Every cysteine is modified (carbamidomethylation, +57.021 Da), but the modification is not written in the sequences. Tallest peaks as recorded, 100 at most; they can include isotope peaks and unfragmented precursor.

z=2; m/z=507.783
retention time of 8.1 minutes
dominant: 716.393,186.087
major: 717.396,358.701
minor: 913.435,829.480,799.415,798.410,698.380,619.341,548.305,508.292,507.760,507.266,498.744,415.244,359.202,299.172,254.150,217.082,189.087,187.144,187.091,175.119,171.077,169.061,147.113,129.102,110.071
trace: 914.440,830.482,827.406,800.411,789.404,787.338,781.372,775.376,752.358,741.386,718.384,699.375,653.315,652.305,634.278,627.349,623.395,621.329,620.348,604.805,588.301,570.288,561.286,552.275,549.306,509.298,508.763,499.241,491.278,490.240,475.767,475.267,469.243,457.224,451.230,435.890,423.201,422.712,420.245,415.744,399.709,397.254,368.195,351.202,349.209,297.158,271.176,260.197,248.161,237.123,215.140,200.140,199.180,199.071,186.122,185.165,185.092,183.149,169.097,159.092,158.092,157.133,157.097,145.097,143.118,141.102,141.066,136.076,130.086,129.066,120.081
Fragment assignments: internal AG at 129.066 | y1-H2O at 129.102 | y1-NH3 at 130.086 | internal PA-CO at 141.102 | y1 at 147.113 | a2 at 158.092 | b2-NH3 at 169.061 | internal PA at 169.097 | b2 at 186.087 | b2 isotope at 187.091 | y2 at 248.161 | a3 at 271.176 | internal PAGA at 297.158 | b3 at 299.172 | y3 at 349.209 | y8++ at 358.701 | y8++ isotope at 359.202 | internal PAGAA at 368.195 | y9++ at 415.244 | y9++ isotope at 415.744 | y4 at 420.245 | internal PAGAAT at 469.243 | y5 at 491.278 | y6 at 548.305 | y6 isotope at 549.306 | y7 at 619.341 | y7 isotope at 620.348 | y8-H2O at 698.380 | y8-NH3 at 699.375 | y8 at 716.393 | y8 isotope at 717.396 | y9 at 829.480 | y9 isotope at 830.482
First choice: ANLPAGAATTK
Posterior probability: 0.99
Molecular formula: C43H75N13O15; Monoisotopic mass: 1013.5506 Da; Intensity explained: 63%; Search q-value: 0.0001; Observed mass: 1013.551 Da; Order not shown by the fragments: A1-N2

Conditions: Sample: Scophthalmus maximus. Sample conditions: material: liver lipid droplets; time: 48 hours post-injection; treatment: PBS injection (control). The proteins underwent trypsin digestion. Spectra from Q Exactive HF, fragmentation method HCD.